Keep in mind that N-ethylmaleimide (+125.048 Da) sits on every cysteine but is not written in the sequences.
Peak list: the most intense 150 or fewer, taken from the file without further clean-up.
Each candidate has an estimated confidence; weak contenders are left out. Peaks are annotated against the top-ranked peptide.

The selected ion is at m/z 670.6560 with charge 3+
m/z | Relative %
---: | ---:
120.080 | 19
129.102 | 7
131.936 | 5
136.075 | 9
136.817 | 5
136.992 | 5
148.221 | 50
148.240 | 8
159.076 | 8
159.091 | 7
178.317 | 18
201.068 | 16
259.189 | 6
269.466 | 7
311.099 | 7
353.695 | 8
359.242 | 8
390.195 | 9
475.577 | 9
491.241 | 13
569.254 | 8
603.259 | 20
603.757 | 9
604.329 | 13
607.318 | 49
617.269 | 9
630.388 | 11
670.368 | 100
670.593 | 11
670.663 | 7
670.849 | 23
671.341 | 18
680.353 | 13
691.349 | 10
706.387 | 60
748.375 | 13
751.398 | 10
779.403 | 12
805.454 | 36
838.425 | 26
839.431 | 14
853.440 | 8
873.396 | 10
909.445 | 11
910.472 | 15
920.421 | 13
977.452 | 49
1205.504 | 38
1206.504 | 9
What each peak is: y1-H2O = 129.10, int. TG = 159.08, b7^2+ = 353.70, y4 = 390.20, y5 = 491.24, y12^2+ = 603.26, y12^2+ isotope = 603.76, y6 = 604.33, b6 = 607.32, y7 = 691.35, b7 = 706.39, y8 = 748.38, b8 = 805.45, y10 = 920.42, y11 = 977.45, y12 = 1205.50, y12 isotope = 1206.50
Hits: {"HGIDALVVCGGDGSLTGADK": 0.99}
Bond coverage: 10 of 19 | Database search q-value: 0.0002 | Neutral mass: 2008.946 Da | Order not fixed by the main ion series: H1-L6, G11-D12, G17-K20

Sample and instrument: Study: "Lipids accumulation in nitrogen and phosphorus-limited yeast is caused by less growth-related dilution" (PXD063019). The study covers Yarrowia lipolytica and Rhodotorula toruloides. The sample: strain: IFO0880; material: cells; method: label-free data-dependent acquisition, Orbitrap Fusion Lumos. Cleaved with trypsin. The fragmentation method was HCD.